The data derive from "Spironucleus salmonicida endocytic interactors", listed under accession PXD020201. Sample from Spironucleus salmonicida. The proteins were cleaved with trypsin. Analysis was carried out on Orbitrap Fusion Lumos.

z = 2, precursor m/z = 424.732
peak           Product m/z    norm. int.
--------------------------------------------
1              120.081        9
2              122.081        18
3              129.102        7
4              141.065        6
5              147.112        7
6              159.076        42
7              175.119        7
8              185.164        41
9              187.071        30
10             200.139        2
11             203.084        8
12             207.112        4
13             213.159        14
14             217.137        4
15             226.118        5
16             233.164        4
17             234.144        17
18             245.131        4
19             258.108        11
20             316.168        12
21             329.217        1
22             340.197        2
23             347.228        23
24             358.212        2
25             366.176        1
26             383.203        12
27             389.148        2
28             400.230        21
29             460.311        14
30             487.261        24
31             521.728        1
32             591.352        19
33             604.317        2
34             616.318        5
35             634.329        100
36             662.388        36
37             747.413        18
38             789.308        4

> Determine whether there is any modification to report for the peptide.
None.

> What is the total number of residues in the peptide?
Residues: 8.

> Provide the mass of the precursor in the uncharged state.
847.449 Da, which is the difference m/z − 1.00728 multiplied by 2.

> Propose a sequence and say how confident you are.
DAAMILSK - confident

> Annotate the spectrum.
159.076 = a2, 662.388 = y6, 187.071 = b2, 347.228 = y3, 591.352 = y5, 234.144 = y2, 460.311 = y4, 316.168 = internal AMI, 258.108 = b3, 147.112 = y1, 129.102 = y1-H2O, 358.212 = y7-H2O 2+, 389.148 = b4, 329.217 = y3-H2O

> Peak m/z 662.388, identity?
m/z 662.388 represents y6, namely the last 6 residues (AMILSK), charge 1+.

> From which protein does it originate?
Large ribosomal subunit protein uL4 (SS50377_18866, V6LLG6), residues 153 to 160.

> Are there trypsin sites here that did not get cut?
Missed sites: 0.